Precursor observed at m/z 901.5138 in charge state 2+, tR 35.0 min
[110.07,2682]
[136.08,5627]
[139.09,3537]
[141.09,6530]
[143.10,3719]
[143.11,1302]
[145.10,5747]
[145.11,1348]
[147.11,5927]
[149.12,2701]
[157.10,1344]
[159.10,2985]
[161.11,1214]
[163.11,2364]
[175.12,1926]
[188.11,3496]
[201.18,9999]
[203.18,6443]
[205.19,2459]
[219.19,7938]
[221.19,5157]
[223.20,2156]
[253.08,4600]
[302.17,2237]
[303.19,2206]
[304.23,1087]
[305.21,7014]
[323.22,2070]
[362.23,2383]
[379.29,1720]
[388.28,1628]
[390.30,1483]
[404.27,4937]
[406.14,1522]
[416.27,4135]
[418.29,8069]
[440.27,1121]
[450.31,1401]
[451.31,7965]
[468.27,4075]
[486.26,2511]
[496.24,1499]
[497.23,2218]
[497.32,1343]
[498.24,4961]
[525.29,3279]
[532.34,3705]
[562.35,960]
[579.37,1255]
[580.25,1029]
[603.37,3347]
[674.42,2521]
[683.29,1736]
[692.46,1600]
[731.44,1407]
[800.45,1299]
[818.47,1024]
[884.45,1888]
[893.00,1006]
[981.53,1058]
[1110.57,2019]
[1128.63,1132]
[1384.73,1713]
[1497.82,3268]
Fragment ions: 418.29 [b(1)+], 451.31 [y(1)+], 136.08 [Imm-Y], 532.34 [b(2)+], 603.37 [b(3)+], 674.42 [b(4)+], 1110.57 [b(8)+], 1384.73 [y(10)+], 692.46 [y(3)+], 390.30 [a(1)+], 731.44 [b(5)+], 800.45 [b(6)-H2O+], 579.37 [y(2)+], 1128.63 [y(7)+], 981.53 [b(7)+], 818.47 [b(6)+], 893.00 [prec-NH3++], 562.35 [y(2)-NH3+]
ID: (itraq8)-INAAGSYELQK(itraq8)
Match confidence: secure, 99%
PTMs: an iTRAQ 8-plex tag on the N-terminus and an iTRAQ 8-plex tag on K11 | Chemical formula: C66[13C]14H132N20[15N]2O24 | Calculated mass: 1801.0195 Da | Error: -3.6 ppm | Intensity explained: 24% | Backbone bonds with an ion: 10 of 10 | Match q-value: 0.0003 | Precursor neutral mass: 1801.013 Da | Order not shown by the fragments: none

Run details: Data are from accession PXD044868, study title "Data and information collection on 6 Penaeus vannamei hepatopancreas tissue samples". Sample species: Penaeus vannamei. Sample details: material: hepatopancreas; treatment: white spot syndrome virus infection; time: 12 h post infection. Proteins were cut into peptides with trypsin. The peptides were measured on Q Exactive HF.